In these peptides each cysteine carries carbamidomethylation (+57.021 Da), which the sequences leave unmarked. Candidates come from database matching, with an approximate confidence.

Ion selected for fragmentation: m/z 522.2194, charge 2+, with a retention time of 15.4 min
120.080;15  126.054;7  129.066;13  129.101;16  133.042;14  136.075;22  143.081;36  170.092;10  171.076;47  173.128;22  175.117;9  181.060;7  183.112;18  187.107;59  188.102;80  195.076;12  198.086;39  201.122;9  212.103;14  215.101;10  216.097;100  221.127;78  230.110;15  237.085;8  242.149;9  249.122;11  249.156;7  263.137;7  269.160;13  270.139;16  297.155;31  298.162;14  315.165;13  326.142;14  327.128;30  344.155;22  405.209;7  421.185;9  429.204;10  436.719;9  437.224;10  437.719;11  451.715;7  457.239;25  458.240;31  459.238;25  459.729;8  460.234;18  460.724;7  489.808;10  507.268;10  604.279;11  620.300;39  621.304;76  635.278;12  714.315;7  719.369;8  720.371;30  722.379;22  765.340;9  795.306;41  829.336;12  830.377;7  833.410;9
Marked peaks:
| m/z | ion |
|---|---|
| 120.08 | immonium F |
| 129.10 | y1-H2O |
| 133.04 | immonium C(cam) |
| 221.13 | a2 |
| 249.12 | b2 |
| 421.19 | y3 |
| 635.28 | y5 |
| 795.31 | y6 |
Assignment: TFCDVCNK [highly likely, 90%]
Molecular formula: C42H66N12O15S2 | Monoisotopic mass: 1042.4212 Da | Error: +2.9 ppm | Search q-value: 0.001 | Protein match: Rho-associated protein kinase let-502 (let-502, P92199) | Location: 1071-1078 | Residues the ladder does not order: T1-F2, D4-V5, C6-K8

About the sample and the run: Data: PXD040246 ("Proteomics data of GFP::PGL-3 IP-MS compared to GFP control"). Organism of origin: Caenorhabditis elegans. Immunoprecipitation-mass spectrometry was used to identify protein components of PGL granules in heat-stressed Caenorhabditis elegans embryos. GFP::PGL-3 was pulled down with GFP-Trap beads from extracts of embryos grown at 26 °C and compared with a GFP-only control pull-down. Sample details: material: embryos; treatment: heat stress (26 °C); extract: GFP-Trap immunoprecipitation. The sample was digested using trypsin. Instrument: Orbitrap Exploris 480 (fragmentation by HCD).